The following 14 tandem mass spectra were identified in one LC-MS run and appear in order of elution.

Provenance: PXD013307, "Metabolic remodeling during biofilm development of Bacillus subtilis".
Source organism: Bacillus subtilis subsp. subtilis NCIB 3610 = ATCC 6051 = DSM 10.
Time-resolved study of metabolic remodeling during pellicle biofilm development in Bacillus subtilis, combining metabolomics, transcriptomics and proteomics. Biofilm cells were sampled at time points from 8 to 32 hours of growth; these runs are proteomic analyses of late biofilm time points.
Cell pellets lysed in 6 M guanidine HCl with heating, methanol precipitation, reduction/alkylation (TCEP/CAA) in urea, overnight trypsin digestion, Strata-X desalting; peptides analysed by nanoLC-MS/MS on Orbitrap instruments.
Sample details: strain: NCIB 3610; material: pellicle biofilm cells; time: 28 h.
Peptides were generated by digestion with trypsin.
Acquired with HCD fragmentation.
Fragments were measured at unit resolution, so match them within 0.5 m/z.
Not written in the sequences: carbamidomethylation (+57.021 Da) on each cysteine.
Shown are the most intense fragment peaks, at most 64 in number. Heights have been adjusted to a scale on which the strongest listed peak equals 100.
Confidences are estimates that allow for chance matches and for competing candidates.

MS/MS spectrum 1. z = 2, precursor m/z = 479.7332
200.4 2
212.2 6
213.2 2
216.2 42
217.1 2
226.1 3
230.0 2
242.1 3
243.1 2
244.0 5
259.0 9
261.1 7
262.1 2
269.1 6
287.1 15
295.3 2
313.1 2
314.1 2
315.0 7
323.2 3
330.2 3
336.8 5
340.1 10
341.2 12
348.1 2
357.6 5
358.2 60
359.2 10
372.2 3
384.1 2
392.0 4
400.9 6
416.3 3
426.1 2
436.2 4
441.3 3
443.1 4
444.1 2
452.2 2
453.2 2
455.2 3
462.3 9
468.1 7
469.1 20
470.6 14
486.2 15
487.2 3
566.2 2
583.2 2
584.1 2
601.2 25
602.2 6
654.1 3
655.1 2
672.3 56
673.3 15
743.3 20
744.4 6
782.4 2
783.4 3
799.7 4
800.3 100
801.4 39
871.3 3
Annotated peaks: 261.1 is y2 | 358.2 is y3 | 486.2 is y4 | 672.3 is y6 | 743.3 is y7 | 800.3 is y8 | 871.3 is y9 | 216.2 is b3 | 287.1 is b4 | 341.2 is y3-17 | 469.1 is y4-17 | 782.4 is y8-18 | 269.1 is b4-18 | 259.0 is a4 | 340.1 is b5-18 or y3-18 | 601.2 is b7 or y5 | 470.6 is parent-18^2 | 359.2 is y3 iso1 | 487.2 is y4 iso1 | 673.3 is y6 iso1 | 744.4 is y7 iso1 | 801.4 is y8 iso1
Proposed peptide: SAGAADQPNK
Reliability: 99%
Chemical formula: C38H63N13O16
Backbone bonds with an ion: 7 of 9
Protein: Lipoamide acyltransferase component of branched-chain alpha-keto acid dehydrogenase complex (bfmBB, P37942)
Species: Bacillus subtilis
Observed mass: 957.452 Da

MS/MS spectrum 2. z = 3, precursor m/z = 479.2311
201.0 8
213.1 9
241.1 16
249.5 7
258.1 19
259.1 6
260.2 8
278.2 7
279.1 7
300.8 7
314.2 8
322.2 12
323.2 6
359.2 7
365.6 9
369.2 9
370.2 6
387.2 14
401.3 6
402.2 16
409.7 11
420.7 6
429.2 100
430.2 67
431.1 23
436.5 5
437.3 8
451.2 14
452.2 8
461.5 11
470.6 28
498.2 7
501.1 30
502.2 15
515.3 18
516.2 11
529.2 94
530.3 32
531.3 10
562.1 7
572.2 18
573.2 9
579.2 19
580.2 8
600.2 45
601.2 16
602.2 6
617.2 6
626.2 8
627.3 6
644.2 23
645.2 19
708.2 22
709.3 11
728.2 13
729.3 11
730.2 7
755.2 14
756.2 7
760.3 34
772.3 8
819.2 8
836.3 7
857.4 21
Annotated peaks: 322.2 is y2 | 451.2 is y3 | 579.2 is y4 | 708.2 is y5 | 836.3 is y6 | 359.2 is b3 | 529.2 is b5 | 600.2 is b6 | 300.8 is b6^2 | 728.2 is b7 | 857.4 is b8 | 429.2 is b8^2 | 402.2 is a4 | 530.3 is b5 iso1 | 580.2 is y4 iso1 | 601.2 is b6 iso1 | 709.3 is y5 iso1
Proposed peptide: RAMAVAQEQEM[Oxidation]R
Reliability: 99%
Chemical formula: C56H98N20O20S2
Backbone bonds with an ion: 7 of 11
Protein: Flotillin-like protein FloA (floA, P54466)
Species: Bacillus subtilis
Observed mass: 1434.671 Da

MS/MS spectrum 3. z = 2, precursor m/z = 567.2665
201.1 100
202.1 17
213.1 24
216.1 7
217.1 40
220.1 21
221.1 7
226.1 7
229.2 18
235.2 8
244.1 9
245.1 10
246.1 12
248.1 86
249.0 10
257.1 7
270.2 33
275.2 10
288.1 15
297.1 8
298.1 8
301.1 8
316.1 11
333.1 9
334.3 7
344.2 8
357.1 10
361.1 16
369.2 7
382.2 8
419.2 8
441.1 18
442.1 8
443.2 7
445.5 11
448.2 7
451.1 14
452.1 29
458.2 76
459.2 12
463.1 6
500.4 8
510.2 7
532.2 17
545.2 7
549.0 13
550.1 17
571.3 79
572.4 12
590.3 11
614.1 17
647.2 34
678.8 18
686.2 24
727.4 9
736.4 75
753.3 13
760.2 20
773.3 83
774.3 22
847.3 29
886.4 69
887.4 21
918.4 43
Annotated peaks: 458.2 is y4 | 571.3 is y5 | 686.2 is y6 | 773.3 is y7 | 886.4 is y8 | 248.1 is b2 | 448.2 is b4 | 441.1 is y4-17 | 545.2 is b5-18 | 220.1 is a2 | 333.1 is a3 | 361.1 is y3 or b3 | 459.2 is y4 iso1 | 572.4 is y5 iso1 | 774.3 is y7 iso1 | 887.4 is y8 iso1
Proposed peptide: SCISDIPGER
Reliability: 99%
Chemical formula: C45H76N14O18S
Backbone bonds with an ion: 5 of 9
Protein: Polyketide synthase PksM (pksM, P40872)
Species: Bacillus subtilis
Observed mass: 1132.518 Da

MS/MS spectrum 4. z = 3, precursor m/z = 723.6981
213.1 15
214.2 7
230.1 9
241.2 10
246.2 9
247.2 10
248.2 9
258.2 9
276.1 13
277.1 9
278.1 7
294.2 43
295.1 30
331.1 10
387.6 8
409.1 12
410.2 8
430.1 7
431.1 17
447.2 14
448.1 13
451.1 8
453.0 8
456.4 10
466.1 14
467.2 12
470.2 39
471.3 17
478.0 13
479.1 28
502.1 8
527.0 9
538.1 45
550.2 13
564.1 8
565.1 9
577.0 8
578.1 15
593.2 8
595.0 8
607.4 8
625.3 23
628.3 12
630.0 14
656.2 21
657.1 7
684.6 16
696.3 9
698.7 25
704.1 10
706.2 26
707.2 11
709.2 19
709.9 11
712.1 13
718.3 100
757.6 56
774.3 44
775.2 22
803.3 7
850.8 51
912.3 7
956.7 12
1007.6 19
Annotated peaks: 276.1 is y2 | 564.1 is y5 | 774.3 is y7 | 387.6 is y7^2 | 757.6 is y13^2 | 850.8 is y15^2 | 956.7 is y17^2 | 470.2 is b4 | 656.2 is b6 | 538.1 is b9^2 | 630.0 is b11^2 | 698.7 is b12^2 | 466.1 is b12^3 | 241.2 is b2-17 | 453.0 is b4-17 | 230.1 is a2 | 258.2 is b2 or y2-18 | 456.4 is y8^2 or y12^3 | 471.3 is b4 iso1 | 657.1 is b6 iso1 | 775.2 is y7 iso1
Proposed peptide: RTPDGEFRDIAHPINSSTR
Reliability: 99%
Chemical formula: C91H145N31O31
Backbone bonds with an ion: 8 of 18
Observed mass: 2168.072 Da

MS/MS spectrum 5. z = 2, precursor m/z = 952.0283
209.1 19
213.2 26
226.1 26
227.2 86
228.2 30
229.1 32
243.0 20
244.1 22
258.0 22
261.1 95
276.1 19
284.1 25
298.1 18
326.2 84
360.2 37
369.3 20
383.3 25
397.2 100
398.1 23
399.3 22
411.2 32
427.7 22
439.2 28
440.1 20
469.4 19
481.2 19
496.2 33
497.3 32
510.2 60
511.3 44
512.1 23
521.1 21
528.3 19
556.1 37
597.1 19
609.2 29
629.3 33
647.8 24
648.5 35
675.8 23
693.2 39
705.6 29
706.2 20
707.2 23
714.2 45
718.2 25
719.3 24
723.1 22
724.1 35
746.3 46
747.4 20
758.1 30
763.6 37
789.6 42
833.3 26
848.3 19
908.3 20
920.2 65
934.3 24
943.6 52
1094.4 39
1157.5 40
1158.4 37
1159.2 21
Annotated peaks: 261.1 is y2 | 360.2 is y3 | 1157.5 is y10 | 647.8 is y11^2 | 789.6 is y14^2 | 227.2 is b2 | 326.2 is b3 | 439.2 is b4 | 609.2 is b6 | 244.1 is y2-17 | 528.3 is y5-18 | 209.1 is b2-18 | 298.1 is a3
Proposed peptide: ILVLAVHPHM[Oxidation]ETSVVNK
Reliability: 99%
Chemical formula: C85H143N23O24S
Backbone bonds with an ion: 7 of 16
Protein: General stress protein 14 (ywrO, P80871)
Species: Bacillus subtilis
Observed mass: 1902.042 Da

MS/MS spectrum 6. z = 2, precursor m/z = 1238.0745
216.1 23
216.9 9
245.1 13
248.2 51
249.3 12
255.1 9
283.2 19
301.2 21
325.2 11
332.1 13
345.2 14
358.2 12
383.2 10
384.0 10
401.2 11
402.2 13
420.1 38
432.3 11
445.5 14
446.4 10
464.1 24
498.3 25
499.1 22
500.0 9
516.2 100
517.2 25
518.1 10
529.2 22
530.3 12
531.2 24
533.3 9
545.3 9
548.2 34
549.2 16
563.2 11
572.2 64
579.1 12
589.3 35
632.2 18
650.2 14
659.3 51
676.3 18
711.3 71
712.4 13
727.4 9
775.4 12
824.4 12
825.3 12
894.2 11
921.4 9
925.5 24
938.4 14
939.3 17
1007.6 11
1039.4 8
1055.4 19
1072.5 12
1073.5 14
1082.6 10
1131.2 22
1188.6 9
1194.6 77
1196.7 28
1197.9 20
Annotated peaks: 248.2 is y2 | 420.1 is y4 | 548.2 is y5 | 711.3 is y6 | 824.4 is y7 | 925.5 is y8 | 1072.5 is y9 | 216.1 is b2 | 401.2 is b4 | 516.2 is b5 | 939.3 is b9 | 345.2 is y3-18 | 402.2 is y4-18 | 255.1 is b3-18 | 383.2 is b4-18 | 498.3 is b5-18 | 921.4 is b9-18 | 245.1 is a3 | 517.2 is b5 iso1 | 549.2 is y5 iso1 | 712.4 is y6 iso1
Proposed peptide: NTGKDPLNVDSM[Oxidation]DFTLYQGDTK
Reliability: 99%
Chemical formula: C105H163N27O40S
Backbone bonds with an ion: 11 of 21
Protein: Uncharacterized lipoprotein YcdA (ycdA, O34538)
Species: Bacillus subtilis
Observed mass: 2474.134 Da

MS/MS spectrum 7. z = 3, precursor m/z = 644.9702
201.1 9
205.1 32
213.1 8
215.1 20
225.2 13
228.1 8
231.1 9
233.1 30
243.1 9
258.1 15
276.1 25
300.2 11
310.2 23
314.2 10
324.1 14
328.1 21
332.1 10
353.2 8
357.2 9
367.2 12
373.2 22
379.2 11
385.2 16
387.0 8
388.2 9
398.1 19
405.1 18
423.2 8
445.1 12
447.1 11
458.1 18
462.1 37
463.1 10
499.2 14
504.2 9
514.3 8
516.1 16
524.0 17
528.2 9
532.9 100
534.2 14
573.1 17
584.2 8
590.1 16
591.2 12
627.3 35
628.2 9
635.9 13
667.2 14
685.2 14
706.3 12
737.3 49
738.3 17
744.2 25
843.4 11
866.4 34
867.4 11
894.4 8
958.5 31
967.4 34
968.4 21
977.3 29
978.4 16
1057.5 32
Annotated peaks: 276.1 is y2 | 373.2 is y3 | 894.4 is y7 | 225.2 is b2 | 353.2 is b3 | 584.2 is b5 | 685.2 is b6 | 258.1 is y2-18 | 504.2 is y4 or y8^2
Proposed peptide: SHQCATIQLDFQMPEK
Reliability: 90%
Chemical formula: C82H129N23O27S2
Backbone bonds with an ion: 7 of 15
Protein: Threonine--tRNA ligase 2 (thrZ, P18256)
Species: Bacillus subtilis
Observed mass: 1931.889 Da

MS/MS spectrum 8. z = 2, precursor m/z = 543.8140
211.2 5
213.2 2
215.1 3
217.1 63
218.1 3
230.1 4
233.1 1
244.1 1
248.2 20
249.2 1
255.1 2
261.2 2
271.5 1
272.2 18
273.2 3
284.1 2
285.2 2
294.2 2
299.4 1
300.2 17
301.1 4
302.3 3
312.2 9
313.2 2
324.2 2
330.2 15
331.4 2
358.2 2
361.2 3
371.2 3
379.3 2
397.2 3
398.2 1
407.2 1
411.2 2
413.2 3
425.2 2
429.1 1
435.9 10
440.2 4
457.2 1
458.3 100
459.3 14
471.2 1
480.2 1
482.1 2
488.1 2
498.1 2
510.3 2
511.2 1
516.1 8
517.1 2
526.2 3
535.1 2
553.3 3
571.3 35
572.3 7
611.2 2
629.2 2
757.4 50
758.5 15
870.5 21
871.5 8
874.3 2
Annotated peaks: 248.2 is y2 | 361.2 is y3 | 458.3 is y4 | 571.3 is y5 | 757.4 is y6 | 870.5 is y7 | 435.9 is y7^2 | 217.1 is b2 | 330.2 is b3 | 516.1 is b4 | 230.1 is y2-18 | 440.2 is y4-18 | 553.3 is y5-18 | 312.2 is b3-18 | 498.1 is b4-18 | 611.2 is b5-18 | 459.3 is y4 iso1 | 517.1 is b4 iso1 | 572.3 is y5 iso1 | 758.5 is y6 iso1 | 871.5 is y7 iso1
Proposed peptide: SEIWIPITK
Reliability: 99%
Chemical formula: C52H83N11O14
Backbone bonds with an ion: 6 of 8
Protein: Uncharacterized HTH-type transcriptional regulator YdeE (ydeE, P96662)
Species: Bacillus subtilis
Observed mass: 1085.613 Da

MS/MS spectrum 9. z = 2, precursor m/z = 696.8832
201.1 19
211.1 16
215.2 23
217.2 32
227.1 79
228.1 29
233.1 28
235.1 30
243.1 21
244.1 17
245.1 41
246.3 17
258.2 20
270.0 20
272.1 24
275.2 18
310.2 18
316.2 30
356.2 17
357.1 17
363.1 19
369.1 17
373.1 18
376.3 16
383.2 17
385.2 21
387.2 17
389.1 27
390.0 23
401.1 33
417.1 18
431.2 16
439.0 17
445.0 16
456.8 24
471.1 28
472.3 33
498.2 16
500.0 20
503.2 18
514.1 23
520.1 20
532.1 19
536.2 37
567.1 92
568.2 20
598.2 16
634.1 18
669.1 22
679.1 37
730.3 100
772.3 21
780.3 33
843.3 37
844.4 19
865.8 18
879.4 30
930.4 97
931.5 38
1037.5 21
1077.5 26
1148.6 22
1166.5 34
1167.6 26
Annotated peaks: 275.2 is y2 | 389.1 is y3 | 536.2 is y4 | 780.3 is y6 | 879.4 is y7 | 1037.5 is y9 | 1166.5 is y10 | 227.1 is b2 | 356.2 is b3 | 514.1 is b5 | 1167.6 is y10 iso1
Proposed peptide: IIESAVMLFNQK
Reliability: 99%
Chemical formula: C63H105N15O18S
Backbone bonds with an ion: 7 of 11
Protein: Probable HTH-type transcriptional regulator YttP (yttP, O34970)
Species: Bacillus subtilis
Observed mass: 1391.752 Da

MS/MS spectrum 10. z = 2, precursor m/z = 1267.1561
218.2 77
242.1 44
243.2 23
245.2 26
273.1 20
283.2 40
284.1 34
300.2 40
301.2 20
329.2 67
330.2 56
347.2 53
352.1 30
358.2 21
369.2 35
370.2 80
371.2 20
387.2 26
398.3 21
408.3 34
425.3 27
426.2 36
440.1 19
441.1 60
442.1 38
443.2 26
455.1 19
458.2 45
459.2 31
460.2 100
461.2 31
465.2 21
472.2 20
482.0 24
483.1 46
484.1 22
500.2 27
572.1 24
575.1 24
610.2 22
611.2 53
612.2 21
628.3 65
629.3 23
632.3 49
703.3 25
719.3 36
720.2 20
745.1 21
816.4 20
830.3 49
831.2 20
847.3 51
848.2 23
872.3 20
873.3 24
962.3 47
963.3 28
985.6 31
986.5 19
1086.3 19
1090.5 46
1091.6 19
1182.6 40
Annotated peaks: 218.2 is y2 | 347.2 is y3 | 460.2 is y4 | 575.1 is y5 | 632.3 is y6 | 719.3 is y7 | 847.3 is y8 | 962.3 is y9 | 1090.5 is y10 | 242.1 is b3 | 329.2 is b4 | 500.2 is b6 | 628.3 is b7 | 872.3 is b9 | 985.6 is b10 | 425.3 is b5-18 | 426.2 is b5-17 | 610.2 is b7-18 | 472.2 is a6 | 1182.6 is y22^2 or b12-17 | 461.2 is y4 iso1 | 629.3 is b7 iso1 | 720.2 is y7 iso1 | 848.2 is y8 iso1 | 963.3 is y9 iso1 | 986.5 is b10 iso1 | 1091.6 is y10 iso1
Proposed peptide: GIASNGKPFLTLMLQDQSGDIEAK
Reliability: 99%
Chemical formula: C110H181N29O37S
Backbone bonds with an ion: 15 of 23
Protein: 3'-5' exoribonuclease YhaM (yhaM, O07521)
Species: Bacillus subtilis
Observed mass: 2532.298 Da

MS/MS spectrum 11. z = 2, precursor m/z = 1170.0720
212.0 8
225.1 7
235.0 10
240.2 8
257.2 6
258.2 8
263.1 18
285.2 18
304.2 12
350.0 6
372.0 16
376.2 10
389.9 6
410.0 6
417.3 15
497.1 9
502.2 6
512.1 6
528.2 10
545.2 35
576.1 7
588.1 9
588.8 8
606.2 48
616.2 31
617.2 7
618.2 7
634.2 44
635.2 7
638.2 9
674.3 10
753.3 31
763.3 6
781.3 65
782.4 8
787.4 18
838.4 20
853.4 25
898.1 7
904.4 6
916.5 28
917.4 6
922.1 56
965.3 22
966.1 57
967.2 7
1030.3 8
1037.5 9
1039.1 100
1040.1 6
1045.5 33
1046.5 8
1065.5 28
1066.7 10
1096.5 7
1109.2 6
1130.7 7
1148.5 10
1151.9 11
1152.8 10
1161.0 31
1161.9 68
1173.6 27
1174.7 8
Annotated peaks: 304.2 is y2 | 417.3 is y3 | 545.2 is y4 | 674.3 is y5 | 787.4 is y6 | 916.5 is y7 | 1045.5 is y8 | 1173.6 is y9 | 853.4 is y14^2 | 922.1 is y15^2 | 1039.1 is y17^2 | 1096.5 is y18^2 | 263.1 is b2 | 410.0 is b3 | 497.1 is b4 | 634.2 is b5 | 781.3 is b6 | 838.4 is b7 | 1065.5 is b9 | 528.2 is y4-17 | 616.2 is b5-18 | 763.3 is b6-18 | 1148.5 is b10-18 | 235.0 is a2 | 606.2 is a5 | 753.3 is a6 | 1037.5 is a9 | 1161.0 is parent-18^2 | 1161.9 is parent-17^2 | 635.2 is b5 iso1 | 782.4 is b6 iso1 | 917.4 is y7 iso1 | 1046.5 is y8 iso1 | 1174.7 is y9 iso1
Proposed peptide: FDFSHFGQVTKEELEQIER
Reliability: 99%
Chemical formula: C105H155N27O34
Backbone bonds with an ion: 16 of 18
Protein: Alanine--tRNA ligase (alaS, O34526)
Species: Bacillus subtilis
Observed mass: 2338.129 Da

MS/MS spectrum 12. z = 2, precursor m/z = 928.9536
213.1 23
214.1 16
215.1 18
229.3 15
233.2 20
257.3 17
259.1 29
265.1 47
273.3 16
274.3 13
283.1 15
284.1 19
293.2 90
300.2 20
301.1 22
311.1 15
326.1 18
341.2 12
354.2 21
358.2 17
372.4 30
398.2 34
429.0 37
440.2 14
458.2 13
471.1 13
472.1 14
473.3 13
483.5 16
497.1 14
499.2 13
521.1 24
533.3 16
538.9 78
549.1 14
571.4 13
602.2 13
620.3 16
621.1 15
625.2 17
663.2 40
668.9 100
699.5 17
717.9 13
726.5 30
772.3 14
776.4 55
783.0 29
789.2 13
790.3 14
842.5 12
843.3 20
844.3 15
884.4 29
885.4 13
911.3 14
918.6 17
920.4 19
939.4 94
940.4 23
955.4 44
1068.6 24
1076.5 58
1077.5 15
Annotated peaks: 663.2 is y5 | 776.4 is y6 | 939.4 is y7 | 1076.5 is y8 | 538.9 is y8^2 | 620.3 is y9^2 | 668.9 is y10^2 | 726.5 is y11^2 | 783.0 is y12^2 | 293.2 is b2 | 521.1 is b4 | 265.1 is a2 | 940.4 is y7 iso1 | 1077.5 is y8 iso1
Proposed peptide: YELDPYHYINQFVR
Reliability: 99%
Chemical formula: C88H121N21O24
Backbone bonds with an ion: 8 of 13
Protein: Uncharacterized protein YtlQ (ytlQ, O34471)
Species: Bacillus subtilis
Observed mass: 1855.893 Da

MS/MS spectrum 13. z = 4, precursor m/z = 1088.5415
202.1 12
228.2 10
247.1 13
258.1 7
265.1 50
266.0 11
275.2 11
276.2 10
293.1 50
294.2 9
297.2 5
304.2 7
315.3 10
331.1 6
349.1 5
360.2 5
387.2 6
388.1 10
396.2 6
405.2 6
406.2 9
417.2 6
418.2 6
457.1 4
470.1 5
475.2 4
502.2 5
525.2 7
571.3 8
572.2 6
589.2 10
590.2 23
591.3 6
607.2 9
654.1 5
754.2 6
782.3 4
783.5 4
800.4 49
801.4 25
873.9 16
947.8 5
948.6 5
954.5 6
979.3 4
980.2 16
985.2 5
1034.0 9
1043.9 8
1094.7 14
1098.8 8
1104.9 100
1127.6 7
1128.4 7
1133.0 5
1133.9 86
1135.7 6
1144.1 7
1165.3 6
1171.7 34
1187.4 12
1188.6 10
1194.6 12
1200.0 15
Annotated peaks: 276.2 is y2 | 405.2 is y3 | 800.4 is y7 | 1187.4 is y21^2 | 1200.0 is y32^3 | 293.1 is b2 | 406.2 is b3 | 607.2 is b5 | 954.5 is b8 | 258.1 is y2-18 | 387.2 is y3-18 | 782.3 is y7-18 | 275.2 is b2-18 | 502.2 is b4-18 | 589.2 is b5-18 | 265.1 is a2 | 388.1 is b3-18 or y3-17 | 590.2 is y5 or b5-17 | 1034.0 is b18^2 or y27^3 | 801.4 is y7 iso1
Proposed peptide: EYINSFSLSPDEQHFIASVTKPDRPSELYSIPLGQEEK
Reliability: 90%
Chemical formula: C195H296N48O65
Backbone bonds with an ion: 9 of 37
Protein: Uncharacterized peptidase YuxL (yuxL, P39839)
Species: Bacillus subtilis
Observed mass: 4350.137 Da

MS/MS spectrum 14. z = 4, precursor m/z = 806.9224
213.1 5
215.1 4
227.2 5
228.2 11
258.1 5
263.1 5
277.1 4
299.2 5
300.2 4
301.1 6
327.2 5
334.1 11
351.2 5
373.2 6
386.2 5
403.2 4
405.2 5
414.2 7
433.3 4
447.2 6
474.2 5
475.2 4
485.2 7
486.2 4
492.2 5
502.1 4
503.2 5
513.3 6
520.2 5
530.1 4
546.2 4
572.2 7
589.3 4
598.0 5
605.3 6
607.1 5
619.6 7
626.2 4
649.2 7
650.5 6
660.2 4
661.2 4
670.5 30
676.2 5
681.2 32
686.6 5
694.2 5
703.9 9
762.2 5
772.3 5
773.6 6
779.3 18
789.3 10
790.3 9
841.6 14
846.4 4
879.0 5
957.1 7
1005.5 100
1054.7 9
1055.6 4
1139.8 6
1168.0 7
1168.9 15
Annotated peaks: 351.2 is y3 | 681.2 is y13^2 | 1005.5 is y19^2 | 670.5 is y19^3 | 1054.7 is y20^2 | 703.9 is y20^3 | 1139.8 is y22^2 | 779.3 is y23^3 | 841.6 is y24^3 | 258.1 is b3 | 373.2 is b4 | 520.2 is b5 | 334.1 is y3-17
Proposed peptide: SAVDFALWGGLVPGHIEDIRPMAEAGAIGFK
Reliability: 90%
Chemical formula: C148H226N38O41S
Backbone bonds with an ion: 10 of 30
Protein: Allantoinase (allB, O32137)
Species: Bacillus subtilis
Observed mass: 3223.660 Da